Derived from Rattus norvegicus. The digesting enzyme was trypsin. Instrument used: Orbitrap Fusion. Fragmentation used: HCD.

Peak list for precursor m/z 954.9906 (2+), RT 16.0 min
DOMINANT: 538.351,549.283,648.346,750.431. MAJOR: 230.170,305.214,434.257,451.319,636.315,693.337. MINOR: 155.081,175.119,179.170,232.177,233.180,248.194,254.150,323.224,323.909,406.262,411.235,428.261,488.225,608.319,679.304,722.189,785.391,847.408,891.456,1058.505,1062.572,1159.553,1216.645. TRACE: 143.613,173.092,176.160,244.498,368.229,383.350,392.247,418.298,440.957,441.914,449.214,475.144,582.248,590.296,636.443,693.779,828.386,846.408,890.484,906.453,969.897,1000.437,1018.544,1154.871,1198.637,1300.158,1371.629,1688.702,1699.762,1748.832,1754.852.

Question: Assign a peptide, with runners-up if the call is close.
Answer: (+304.21)-EDSGPGPGGTPDSK(+304.21), 99%

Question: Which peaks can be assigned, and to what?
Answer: 538.351 [y2], 750.431 [y4], 549.283 [b2], 434.257 [b1], 693.337 [b4], 451.319 [y1], 636.315 [b3], 305.214 [intact tag], 847.408 [b6], 1216.645 [y10], 1062.572 [y8], 1159.553 [b10], 406.262 [a1], 1058.505 [b9], 155.081 [internal GP], 608.319 [a3], 1371.629 [b12], 1198.637 [y10-H2O], 890.484 [y6-H2O]

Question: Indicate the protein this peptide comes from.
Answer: E3 ubiquitin-protein ligase BRE1B (Rnf40, Q8CJB9), residues 549 to 562.

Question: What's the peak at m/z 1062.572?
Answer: m/z 1062.572: y8, the last 8 residues (PGGTPDSK), charge 1+.

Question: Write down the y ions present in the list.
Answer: y1, y2, y4, y8 and y10.

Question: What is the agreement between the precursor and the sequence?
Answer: The error is -2.9 ppm relative to the theoretical m/z of 954.9934.